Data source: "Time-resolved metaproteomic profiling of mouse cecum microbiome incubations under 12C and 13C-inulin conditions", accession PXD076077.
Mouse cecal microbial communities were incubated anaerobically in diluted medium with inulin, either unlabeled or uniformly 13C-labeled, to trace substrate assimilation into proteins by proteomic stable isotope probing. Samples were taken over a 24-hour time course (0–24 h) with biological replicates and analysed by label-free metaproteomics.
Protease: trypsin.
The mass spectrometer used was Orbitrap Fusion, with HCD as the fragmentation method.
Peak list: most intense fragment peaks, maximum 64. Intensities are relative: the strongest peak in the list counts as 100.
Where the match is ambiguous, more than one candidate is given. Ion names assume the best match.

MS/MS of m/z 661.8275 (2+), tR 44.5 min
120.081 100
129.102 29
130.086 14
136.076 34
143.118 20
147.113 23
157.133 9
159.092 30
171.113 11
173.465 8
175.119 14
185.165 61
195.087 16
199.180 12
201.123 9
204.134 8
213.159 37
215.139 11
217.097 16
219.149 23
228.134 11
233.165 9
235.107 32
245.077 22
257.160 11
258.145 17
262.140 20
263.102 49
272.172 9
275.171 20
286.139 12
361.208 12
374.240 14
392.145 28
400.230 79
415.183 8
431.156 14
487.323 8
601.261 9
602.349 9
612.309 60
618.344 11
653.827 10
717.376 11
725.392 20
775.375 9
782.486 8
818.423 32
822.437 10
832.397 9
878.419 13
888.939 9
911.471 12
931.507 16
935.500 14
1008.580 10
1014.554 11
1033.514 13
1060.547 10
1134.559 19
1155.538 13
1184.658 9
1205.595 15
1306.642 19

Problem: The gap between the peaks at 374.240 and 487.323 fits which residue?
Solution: gap=113.083; residue=leucine or isoleucine (L/I); residue mass=113.084

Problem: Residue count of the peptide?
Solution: Length: 11 residues.

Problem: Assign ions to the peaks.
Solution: 120.081 Imm-F, 129.102 y1-H2O, 130.086 y1-NH3, 147.113 y1, 235.107 a2, 257.160 y2-H2O, 258.145 y2-NH3, 263.102 b2, 275.171 y2, 374.240 y3, 392.145 b3, 487.323 y4, 602.349 y5, 717.376 y6, 818.423 y7, 931.507 y8, 1060.547 y9

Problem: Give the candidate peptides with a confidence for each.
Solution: FDELTDDLVQK [0.99]

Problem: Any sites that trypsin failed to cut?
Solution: Missed sites: 0.

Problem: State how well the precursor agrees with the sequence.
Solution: Calculation gives m/z 661.8274, hence an error of +0.2 ppm.